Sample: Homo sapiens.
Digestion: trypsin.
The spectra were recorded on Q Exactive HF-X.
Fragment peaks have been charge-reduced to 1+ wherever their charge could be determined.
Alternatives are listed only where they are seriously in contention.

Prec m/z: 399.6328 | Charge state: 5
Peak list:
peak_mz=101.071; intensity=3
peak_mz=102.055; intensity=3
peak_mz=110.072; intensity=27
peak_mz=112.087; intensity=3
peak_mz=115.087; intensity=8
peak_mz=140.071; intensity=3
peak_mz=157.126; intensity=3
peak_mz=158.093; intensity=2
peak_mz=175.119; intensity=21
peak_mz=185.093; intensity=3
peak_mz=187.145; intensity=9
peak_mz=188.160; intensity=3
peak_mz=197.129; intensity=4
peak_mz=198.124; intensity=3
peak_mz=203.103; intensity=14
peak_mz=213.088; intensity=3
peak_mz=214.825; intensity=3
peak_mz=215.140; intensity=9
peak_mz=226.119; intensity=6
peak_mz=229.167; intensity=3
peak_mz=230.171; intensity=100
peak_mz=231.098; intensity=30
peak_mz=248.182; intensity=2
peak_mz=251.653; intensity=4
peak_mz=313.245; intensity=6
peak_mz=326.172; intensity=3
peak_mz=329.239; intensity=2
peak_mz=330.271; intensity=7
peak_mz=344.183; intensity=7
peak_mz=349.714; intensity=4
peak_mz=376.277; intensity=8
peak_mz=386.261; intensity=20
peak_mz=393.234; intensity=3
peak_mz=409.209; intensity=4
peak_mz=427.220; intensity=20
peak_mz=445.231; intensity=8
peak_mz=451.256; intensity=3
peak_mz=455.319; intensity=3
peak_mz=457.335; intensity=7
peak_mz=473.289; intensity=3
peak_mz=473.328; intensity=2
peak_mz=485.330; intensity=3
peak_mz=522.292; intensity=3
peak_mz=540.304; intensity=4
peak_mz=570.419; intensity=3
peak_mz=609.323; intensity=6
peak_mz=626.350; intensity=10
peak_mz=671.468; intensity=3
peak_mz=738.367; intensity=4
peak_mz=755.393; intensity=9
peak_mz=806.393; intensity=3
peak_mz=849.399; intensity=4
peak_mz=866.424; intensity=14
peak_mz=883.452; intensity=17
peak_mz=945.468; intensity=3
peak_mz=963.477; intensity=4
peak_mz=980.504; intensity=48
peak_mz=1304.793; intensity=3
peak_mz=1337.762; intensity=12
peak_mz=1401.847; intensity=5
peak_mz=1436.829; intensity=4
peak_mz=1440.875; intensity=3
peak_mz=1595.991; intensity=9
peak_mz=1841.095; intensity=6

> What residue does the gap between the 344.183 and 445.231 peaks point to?
The spacing comes out at 101.048. That corresponds to threonine (T), residue mass 101.048.

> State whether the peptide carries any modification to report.
Yes, specifically a TMT 6/10/11-plex tag on K7.

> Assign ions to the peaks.
175.119 is y1 | 626.350 is y5 | 755.393 is y6 | 883.452 is y7 | 980.504 is y8 | 1337.762 is y9 | 1436.829 is y10 | 231.098 is b2 | 344.183 is b3 | 445.231 is b4 | 158.093 is y1-NH3 | 451.256 is y3-NH3 | 522.292 is y4-NH3 | 609.323 is y5-NH3 | 738.367 is y6-NH3 | 866.424 is y7-NH3 | 963.477 is y8-NH3 | 213.088 is b2-H2O | 326.172 is b3-H2O | 427.220 is b4-H2O | 540.304 is b5-H2O | 203.103 is a2 | 187.145 is int. IT-CO | 197.129 is int. IT-H2O | 198.124 is int. PQ-CO | 215.140 is int. IT | 226.119 is int. PQ | 455.319 is int. K(+229.16)P | 457.335 is int. VK(+229.16) | 570.419 is int. IVK(+229.16) | 671.468 is int. TIVK(+229.16) | 101.071 is imm. Q | 102.055 is imm. E | 110.072 is imm. H | 112.087 is imm. R-NH3 | 230.171 is tag ion

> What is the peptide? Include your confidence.
TEITIVK(+229.16)PQESAHRR
P(correct): 99%
Other possibilities: none close

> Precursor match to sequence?
Expected m/z 399.6327; deviation +0.2 ppm.

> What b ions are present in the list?
b2, b3 and b4.